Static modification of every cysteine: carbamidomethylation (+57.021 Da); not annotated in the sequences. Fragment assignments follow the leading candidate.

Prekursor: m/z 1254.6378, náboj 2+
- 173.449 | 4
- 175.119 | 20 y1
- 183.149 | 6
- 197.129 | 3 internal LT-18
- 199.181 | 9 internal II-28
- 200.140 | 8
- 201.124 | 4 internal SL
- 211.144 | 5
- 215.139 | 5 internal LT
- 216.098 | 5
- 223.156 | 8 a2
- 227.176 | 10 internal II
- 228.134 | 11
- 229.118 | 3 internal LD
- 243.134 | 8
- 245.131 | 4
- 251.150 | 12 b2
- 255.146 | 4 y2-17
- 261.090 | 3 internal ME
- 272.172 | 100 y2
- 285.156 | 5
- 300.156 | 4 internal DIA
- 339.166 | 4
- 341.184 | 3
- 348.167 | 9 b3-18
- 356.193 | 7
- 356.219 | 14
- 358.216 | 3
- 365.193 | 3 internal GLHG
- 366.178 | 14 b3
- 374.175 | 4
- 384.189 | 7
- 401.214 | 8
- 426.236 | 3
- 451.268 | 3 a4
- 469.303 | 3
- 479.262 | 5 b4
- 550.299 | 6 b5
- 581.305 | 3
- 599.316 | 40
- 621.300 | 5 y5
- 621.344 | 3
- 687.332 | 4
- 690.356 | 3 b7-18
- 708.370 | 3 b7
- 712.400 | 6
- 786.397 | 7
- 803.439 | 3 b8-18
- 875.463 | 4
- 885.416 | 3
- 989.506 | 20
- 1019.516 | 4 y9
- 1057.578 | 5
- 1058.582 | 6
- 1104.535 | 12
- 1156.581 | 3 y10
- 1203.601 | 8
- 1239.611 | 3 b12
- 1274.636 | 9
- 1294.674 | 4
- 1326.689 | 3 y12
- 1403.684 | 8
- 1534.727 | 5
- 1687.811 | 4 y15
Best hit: HLDIAASLTMEGLHGIIDAYDPR
Match confidence: 99%
Modified residues: none; Error: +5.3 ppm; Matched intensity: 50%; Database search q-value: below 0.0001; Source protein: Histidine ammonia-lyase 1 (hutH1, Q8RFC2); Residues: 223-245; Species: Fusobacterium nucleatum; Neutral mass: 2507.261 Da; Order not shown by the fragments: H1-L2, A6-S7, T9-E11, G15-D18, A19-D21

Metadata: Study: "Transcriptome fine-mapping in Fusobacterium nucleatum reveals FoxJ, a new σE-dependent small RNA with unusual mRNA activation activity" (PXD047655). Origin (species): Fusobacterium nucleatum subsp. nucleatum ATCC 23726. Sample conditions: strain: ATCC 23726; material: cells; genome: NZ_CP028109.1. Proteolysis: trypsin. MS instrument: Orbitrap Fusion | fragmentation: HCD.